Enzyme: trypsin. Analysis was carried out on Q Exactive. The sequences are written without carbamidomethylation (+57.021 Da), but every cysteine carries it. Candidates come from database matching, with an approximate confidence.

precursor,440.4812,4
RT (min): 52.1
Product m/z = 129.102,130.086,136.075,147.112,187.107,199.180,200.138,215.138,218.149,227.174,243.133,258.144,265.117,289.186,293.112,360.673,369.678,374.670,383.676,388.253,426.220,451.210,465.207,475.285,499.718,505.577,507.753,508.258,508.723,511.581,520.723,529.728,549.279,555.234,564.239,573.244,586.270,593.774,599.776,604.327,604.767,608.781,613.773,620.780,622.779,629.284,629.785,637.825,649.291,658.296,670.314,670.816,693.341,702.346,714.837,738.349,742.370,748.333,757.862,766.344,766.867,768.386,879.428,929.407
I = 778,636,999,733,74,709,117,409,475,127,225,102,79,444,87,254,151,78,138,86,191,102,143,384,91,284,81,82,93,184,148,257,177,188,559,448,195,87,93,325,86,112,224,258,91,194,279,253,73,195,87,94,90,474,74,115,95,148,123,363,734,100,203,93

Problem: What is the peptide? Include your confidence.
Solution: IIEEVRDHYESVAAK
Chance of being right: 99%

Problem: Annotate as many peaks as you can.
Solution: {"y1-18": 129.102, "y1-17": 130.086, "imm Y": 136.075, "y1": 147.112, "int. SV": 187.107, "a2": 199.180, "y2-18": 200.138, "int. IE-28": 215.138, "y2": 218.149, "b2": 227.174, "int. IE": 243.133, "int. SVA": 258.144, "int. YE-28": 265.117, "y3": 289.186, "int. YE": 293.112, "y4": 388.253, "y5": 475.285, "int. VRDH": 508.258, "y13^3+": 511.581, "y14^3+": 549.279, "y6": 604.327, "y11^2+": 637.825, "y12-18^2+": 693.341, "y12^2+": 702.346, "y13-18^2+": 757.862, "y13^2+": 766.867}

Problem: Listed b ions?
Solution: b2.